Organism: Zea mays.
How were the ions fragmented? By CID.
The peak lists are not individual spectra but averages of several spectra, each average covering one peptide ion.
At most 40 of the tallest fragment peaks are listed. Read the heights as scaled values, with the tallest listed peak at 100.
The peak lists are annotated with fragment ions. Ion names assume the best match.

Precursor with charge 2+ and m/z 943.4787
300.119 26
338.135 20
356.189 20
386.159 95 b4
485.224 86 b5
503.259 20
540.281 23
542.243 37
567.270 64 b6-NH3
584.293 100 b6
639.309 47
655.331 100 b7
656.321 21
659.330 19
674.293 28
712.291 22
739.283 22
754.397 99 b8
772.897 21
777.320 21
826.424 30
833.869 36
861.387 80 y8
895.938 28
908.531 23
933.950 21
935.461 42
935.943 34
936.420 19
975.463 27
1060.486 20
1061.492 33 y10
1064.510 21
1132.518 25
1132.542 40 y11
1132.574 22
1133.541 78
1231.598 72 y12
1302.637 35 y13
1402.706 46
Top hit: DNGVVVAVASIDDVEAANK [90%]
PTMs: none
Formula: C79H132N22O31
Backbone bonds with an ion: 7 of 18
Stretches of unproven order: D1-V4, S10-I11, D12-K19